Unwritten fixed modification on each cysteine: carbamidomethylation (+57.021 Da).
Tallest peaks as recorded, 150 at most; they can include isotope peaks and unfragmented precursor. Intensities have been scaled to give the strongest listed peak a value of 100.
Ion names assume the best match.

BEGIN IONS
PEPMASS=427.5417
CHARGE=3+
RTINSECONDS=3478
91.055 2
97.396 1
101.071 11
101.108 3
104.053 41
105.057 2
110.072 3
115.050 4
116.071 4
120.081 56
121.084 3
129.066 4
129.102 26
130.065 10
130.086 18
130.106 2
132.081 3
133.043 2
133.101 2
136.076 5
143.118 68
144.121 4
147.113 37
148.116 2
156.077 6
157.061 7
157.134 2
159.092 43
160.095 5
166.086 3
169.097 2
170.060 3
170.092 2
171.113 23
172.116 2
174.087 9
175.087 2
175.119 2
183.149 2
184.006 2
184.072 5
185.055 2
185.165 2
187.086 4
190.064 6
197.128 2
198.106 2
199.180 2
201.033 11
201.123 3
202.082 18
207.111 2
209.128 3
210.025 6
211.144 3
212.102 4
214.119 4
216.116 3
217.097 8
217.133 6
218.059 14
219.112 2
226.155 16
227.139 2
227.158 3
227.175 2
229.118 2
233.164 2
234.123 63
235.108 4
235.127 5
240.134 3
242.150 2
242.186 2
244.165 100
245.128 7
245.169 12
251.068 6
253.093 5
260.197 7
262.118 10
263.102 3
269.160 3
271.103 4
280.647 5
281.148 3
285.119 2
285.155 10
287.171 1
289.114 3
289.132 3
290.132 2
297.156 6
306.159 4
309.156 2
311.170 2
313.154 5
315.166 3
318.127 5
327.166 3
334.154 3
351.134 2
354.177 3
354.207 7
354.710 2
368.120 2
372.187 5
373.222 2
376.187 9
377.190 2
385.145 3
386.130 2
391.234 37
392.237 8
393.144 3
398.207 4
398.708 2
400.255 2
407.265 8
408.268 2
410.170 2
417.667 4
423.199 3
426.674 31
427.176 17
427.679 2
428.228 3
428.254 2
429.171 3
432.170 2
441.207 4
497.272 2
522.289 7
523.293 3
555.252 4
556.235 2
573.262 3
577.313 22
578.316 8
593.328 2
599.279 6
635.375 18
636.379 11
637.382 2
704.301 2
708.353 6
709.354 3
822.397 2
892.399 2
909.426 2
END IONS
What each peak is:
101.108 immonium K
104.053 immonium M
105.057 immonium M isotope
120.081 immonium F
121.084 immonium F isotope
129.102 y1-H2O
130.086 y1-NH3
130.106 y1-H2O isotope
143.118 a2
144.121 a2 isotope
147.113 y1
148.116 y1 isotope
159.092 immonium W
160.095 immonium W isotope
171.113 b2
172.116 b2 isotope
174.087 internal NS-CO
184.072 internal NS-H2O
202.082 internal NS
214.119 internal VN
217.133 internal FP-CO
226.155 y2-H2O
227.139 y2-NH3
227.158 y2-H2O isotope
244.165 y2
245.128 internal FP
245.169 y2 isotope
271.103 internal NSS-H2O
280.647 y4-NH3++
281.148 y4-NH3++ isotope
285.155 b3
289.114 internal NSS
290.132 internal MW-CO
306.159 internal WF-CO
318.127 internal MW
334.154 internal WF
354.177 b4-H2O
372.187 b4
373.222 y3-H2O
391.234 y3
392.237 y3 isotope
432.170 internal NMW
441.207 b5-H2O
555.252 b6-H2O
556.235 b6-NH3
573.262 b6
577.313 y4
578.316 y4 isotope
704.301 b7
708.353 y5
709.354 y5 isotope
822.397 y6
892.399 y7-NH3
909.426 y7
Possible sequences: {"AVNSSNMWFPK": "high, 99%"}
Modified residues: none; Intensity explained: 59%; Protein: Uncharacterized protein (PLOB_00044627, A0ABN8PKS5); Position in protein: 79-89; Organism: Porites lobata; Neutral mass: 1279.603 Da; Order not fixed by the main ion series: A1-V2

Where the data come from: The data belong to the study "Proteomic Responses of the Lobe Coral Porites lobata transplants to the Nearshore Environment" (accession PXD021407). organism=Porites lobata. Experimental condition: material: coral fragment; extract: host S9 post-mitochondrial protein fraction, tryptic digest. Proteins were subjected to digestion with trypsin. The peptide ions were fragmented by HCD; the mass spectrometer was Q Exactive.